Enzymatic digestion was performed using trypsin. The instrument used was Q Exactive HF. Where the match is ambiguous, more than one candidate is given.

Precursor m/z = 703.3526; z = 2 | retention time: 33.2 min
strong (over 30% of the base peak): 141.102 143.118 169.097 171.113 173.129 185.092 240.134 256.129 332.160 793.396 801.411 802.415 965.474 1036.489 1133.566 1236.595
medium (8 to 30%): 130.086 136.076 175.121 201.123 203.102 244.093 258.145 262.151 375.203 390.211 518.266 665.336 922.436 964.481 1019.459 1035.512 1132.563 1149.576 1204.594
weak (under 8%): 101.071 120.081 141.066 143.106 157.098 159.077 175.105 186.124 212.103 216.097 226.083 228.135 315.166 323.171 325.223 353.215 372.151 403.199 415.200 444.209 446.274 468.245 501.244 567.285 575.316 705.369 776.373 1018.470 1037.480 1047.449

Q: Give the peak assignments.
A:
| m/z | ion |
|---|---|
| 136.08 | imm. Y |
| 175.11 | a2 |
| 175.12 | y1 |
| 185.09 | b2-H2O |
| 203.10 | b2 |
| 240.13 | int APA |
| 256.13 | b3-H2O |
| 332.16 | int PAY |
| 403.20 | int APAY |
| 446.27 | y4 |
| 518.27 | y9^2 |
| 575.32 | y5 |
| 801.41 | y7 |
| 964.48 | y8 |
| 1035.51 | y9 |
| 1132.56 | y10 |

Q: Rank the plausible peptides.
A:
1) TTAPAYPEEGTLR	high, 99%
Looks chimeric with: AVSINEQFQQSR (2+), giving b2 171.11, b3 258.15, y2 262.15, y3 390.21, y5 665.34, y6 793.40, y7 922.44, y8 1036.49, y10 1236.60